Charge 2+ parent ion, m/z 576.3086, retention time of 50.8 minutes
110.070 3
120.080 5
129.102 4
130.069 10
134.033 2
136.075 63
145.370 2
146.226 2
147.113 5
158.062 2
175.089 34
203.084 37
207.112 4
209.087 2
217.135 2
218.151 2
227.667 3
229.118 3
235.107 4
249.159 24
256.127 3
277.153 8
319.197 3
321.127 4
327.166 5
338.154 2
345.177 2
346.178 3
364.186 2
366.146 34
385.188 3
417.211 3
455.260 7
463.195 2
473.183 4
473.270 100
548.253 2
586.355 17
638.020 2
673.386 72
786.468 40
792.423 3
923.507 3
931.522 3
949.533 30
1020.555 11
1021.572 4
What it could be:
* MAYLSIPGTAK (0.99)
Mods: none | Elemental formula: C52H86N12O15S | Bond coverage: 8 of 10 | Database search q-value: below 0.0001 | Species: Homo sapiens | Neutral mass: 1150.603 Da
Ions assigned: 129.102 y1-H2O, 136.075 Imm-Y, 147.113 y1, 175.089 a2, 203.084 b2, 207.112 internal AY-CO, 218.151 y2, 235.107 internal AY, 249.159 internal YL-CO, 256.127 internal PGT, 277.153 internal YL, 319.197 y3, 327.166 internal PGTA, 338.154 a3, 346.178 internal YLS-H2O, 364.186 internal YLS, 366.146 b3, 455.260 y5-H2O, 473.270 y5, 548.253 b5-H2O, 586.355 y6, 673.386 y7, 786.468 y8, 931.522 y9-H2O, 949.533 y9

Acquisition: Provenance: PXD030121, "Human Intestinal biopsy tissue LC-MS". Taxon: Homo sapiens. Biopsy ground in liquid nitrogen, TCA/acetone precipitation, urea solubilisation, reduction/alkylation, trypsin digestion; EASY-nLC 1200 nanoflow LC, Orbitrap Exploris 480, label-free. Sample details: material: colon biopsy tissue; clinical group: severe ulcerative colitis; treatment: none (no infliximab history). The sample was digested using trypsin. Tandem mass spectra were obtained on Orbitrap Exploris 480 by means of HCD fragmentation.